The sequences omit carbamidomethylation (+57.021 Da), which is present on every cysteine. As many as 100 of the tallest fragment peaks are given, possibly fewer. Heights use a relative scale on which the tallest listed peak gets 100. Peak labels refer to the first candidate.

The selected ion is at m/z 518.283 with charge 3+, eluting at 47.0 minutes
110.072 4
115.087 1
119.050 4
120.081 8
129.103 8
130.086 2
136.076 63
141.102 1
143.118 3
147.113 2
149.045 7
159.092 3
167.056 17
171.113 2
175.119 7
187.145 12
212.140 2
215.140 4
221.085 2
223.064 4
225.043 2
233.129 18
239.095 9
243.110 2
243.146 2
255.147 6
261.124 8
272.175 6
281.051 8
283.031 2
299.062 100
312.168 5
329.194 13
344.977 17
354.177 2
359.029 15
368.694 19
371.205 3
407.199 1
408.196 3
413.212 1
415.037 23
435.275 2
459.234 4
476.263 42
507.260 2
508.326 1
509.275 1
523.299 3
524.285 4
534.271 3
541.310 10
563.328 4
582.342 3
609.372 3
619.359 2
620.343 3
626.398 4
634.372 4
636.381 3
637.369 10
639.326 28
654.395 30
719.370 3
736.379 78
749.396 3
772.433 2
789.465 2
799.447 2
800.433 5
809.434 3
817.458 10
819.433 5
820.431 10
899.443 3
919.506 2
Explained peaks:
736.379: y6
136.076: imm(Y)
476.263: y4
654.395: b6
639.326: y5
368.694: y6(2+)
233.129: internal YP-CO
329.194: y3
541.310: b5
817.458: b7
637.369: b6-NH3
261.124: internal YP
120.081: imm(F)
175.119: y1
272.175: y2
255.147: y2-NH3
312.168: y3-NH3
800.433: b7-NH3
626.398: a6
524.285: b5-NH3
459.234: y4-NH3
899.443: y7
371.205: b3
408.196: internal PYF
523.299: b5-H2O
636.381: b6-H2O
143.118: internal LG-CO
789.465: a7
243.110: internal NQ
354.177: b3-NH3
243.146: b2
799.447: b7-H2O
171.113: internal LG
413.212: internal NQLG
Suggested sequence: KNQLGLYPYFGPR
Assignment confidence: 99%
Elemental formula: C74H109N19O18
Theoretical neutral mass: 1551.8198 Da
Intensity explained: 58%
Bond coverage: 10 of 12
Observed mass: 1551.827 Da

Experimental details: The sample was prepared from Homo sapiens. Which fragmentation method? HCD.